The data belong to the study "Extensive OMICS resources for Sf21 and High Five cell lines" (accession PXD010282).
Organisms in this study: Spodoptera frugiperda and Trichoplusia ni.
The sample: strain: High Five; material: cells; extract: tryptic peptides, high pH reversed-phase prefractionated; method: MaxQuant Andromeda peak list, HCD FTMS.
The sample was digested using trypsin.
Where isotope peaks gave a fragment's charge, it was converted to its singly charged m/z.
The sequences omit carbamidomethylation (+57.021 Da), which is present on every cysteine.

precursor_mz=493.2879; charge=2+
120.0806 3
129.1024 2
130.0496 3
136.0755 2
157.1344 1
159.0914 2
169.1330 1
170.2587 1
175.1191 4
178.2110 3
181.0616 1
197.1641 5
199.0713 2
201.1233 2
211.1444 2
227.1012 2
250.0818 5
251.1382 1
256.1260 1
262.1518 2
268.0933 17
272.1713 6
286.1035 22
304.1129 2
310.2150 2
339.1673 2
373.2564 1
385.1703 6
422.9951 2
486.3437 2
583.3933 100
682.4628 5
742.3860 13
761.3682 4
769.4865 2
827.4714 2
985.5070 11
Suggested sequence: (ac)-SSSVPLVVR
Chance of being right: 99%
Alternatives: none
Mods: acetylation on the N-terminus
Molecular formula: C43H76N12O14
Share of listed intensity explained: 63%
Backbone bonds with an ion: 7 of 8
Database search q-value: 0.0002
Residues the ladder does not order: none
Labelled peaks:
m/z 130.0496: b1
m/z 175.1191: y1
m/z 199.0713: b2-H2O
m/z 211.1444: int(PL)
m/z 286.1035: b3-H2O
m/z 304.1129: b3
m/z 310.2150: int(VPL)
m/z 373.2564: y3
m/z 385.1703: b4-H2O
m/z 486.3437: y4
m/z 583.3933: y5
m/z 682.4628: y6
m/z 769.4865: y7